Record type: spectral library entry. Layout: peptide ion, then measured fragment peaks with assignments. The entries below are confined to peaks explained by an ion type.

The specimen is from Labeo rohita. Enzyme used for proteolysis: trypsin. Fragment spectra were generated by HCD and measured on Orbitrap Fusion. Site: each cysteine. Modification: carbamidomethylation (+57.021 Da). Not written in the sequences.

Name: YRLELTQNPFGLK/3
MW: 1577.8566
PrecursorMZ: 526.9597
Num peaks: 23
101.070 19 immonium Q
120.079 31 immonium F
129.101 38 y(1)-18
130.084 26 y(1)-17
136.074 15 immonium Y
147.111 53 y(1)
281.171 24 y(5)^2
302.147 16 internal PFG
317.216 28 y(3)
388.716 19 b(6)^2
464.281 15 y(4)
534.296 16 a(4)
561.335 86 y(5)
562.297 76 b(4)
658.353 13 b(5)-17
675.376 100 b(5)
748.428 12 a(6)
758.415 40 b(6)-18
776.423 22 b(6)
786.409 18 y(7)-17
803.437 13 y(7)
904.484 27 b(7)
1018.522 10 b(8)
Confidence: high, 99%

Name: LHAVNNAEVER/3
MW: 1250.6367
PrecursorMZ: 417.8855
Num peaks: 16
102.054 24 immonium E
110.070 42 immonium H
175.118 71 y(1)
223.153 13 a(2)
251.149 44 b(2)
287.133 13 y(2)-17
304.159 37 y(2)
322.185 53 b(3)
403.227 89 y(3)
421.250 26 b(4)
514.258 33 y(4)-18
517.290 28 b(5)-18
532.269 100 y(4)
535.294 27 b(5)
603.308 16 y(5)
649.337 43 b(6)
Confidence: high, 99%

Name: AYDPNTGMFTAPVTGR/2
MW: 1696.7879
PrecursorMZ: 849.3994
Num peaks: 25
120.080 23 immonium F
136.074 37 immonium Y
169.132 10 internal PV-28
175.117 21 y(1)
184.106 8 internal PN-28
185.091 10 internal DP-28
197.128 9 internal PV
207.111 34 a(2)
212.101 54 internal PN
213.085 13 internal DP
216.097 15 internal NT
235.105 23 b(2)
279.097 12 internal YD
313.148 36 internal PNT
333.183 18 y(3)
350.133 21 b(3)
529.305 82 y(5)
600.340 48 y(6)
665.832 26 y(13)-18^2
674.833 67 y(13)^2
701.388 74 y(7)
1036.515 100 y(10)
1137.559 58 y(11)
1251.592 38 y(12)
1348.655 55 y(13)
Confidence: high, 99%